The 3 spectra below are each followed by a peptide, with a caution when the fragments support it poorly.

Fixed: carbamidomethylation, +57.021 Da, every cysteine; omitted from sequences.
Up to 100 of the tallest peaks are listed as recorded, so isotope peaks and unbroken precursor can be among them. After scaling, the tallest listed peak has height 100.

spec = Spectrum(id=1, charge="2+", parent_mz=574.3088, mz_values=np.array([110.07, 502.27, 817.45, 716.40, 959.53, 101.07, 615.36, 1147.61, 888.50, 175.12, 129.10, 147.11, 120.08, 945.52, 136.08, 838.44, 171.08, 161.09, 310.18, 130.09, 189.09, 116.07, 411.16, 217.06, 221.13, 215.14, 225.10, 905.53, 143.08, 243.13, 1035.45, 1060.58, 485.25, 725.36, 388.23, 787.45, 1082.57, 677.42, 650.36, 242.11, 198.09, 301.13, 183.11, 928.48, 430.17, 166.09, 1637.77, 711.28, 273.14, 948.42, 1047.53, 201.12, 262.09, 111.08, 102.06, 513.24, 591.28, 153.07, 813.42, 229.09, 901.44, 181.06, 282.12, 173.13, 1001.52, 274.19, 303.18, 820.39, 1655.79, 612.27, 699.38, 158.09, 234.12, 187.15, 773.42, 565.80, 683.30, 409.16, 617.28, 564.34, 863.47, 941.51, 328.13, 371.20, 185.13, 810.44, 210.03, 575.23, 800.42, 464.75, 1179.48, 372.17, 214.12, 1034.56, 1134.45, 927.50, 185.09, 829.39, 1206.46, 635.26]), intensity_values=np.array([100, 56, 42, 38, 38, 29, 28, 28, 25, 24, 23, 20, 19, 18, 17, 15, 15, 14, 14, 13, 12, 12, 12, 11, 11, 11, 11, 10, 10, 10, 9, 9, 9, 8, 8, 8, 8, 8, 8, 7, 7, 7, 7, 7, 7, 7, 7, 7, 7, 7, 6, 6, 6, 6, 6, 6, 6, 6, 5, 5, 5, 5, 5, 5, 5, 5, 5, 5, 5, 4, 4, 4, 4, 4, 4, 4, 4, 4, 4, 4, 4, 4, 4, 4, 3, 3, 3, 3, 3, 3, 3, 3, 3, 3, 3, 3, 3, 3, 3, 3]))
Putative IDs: no confident match

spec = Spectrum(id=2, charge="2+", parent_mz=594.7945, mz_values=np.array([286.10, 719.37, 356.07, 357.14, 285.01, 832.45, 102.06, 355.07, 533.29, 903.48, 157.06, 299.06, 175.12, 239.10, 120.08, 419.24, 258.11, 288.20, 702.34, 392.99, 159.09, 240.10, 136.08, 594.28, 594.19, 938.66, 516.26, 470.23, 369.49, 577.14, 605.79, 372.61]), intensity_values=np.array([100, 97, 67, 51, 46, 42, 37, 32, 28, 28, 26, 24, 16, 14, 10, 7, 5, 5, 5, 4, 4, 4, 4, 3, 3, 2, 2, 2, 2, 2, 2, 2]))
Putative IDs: no peptide assigned

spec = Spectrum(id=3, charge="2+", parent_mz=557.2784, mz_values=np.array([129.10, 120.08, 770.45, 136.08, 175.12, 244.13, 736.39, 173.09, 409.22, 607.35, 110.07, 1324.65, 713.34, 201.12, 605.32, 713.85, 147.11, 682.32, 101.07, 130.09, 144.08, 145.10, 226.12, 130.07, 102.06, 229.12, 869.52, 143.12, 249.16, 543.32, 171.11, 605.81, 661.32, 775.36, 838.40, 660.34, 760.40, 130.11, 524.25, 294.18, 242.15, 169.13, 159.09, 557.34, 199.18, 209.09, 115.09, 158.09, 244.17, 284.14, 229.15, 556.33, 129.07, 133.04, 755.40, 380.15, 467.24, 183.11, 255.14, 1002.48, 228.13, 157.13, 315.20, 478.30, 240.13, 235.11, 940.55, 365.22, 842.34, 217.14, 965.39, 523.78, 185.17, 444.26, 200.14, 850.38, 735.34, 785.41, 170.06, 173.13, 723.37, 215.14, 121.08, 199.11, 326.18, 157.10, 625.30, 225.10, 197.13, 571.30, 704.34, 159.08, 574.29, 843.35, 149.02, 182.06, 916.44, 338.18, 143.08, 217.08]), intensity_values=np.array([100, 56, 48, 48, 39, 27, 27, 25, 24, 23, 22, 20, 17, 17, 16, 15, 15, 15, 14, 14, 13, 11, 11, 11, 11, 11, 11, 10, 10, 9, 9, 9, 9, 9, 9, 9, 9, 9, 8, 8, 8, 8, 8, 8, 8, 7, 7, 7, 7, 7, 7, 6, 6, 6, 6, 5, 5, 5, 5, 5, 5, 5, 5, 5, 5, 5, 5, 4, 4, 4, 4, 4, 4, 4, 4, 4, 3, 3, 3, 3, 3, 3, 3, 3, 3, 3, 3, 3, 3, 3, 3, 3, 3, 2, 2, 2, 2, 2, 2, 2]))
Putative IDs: no confident match

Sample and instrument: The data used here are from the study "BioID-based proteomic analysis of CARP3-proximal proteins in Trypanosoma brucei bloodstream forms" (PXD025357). The sample was sourced from Trypanosoma brucei. Proteins were subjected to digestion with trypsin. Acquisition instrument: Q Exactive. The software merged each recognised isotope cluster into one peak at charge 1.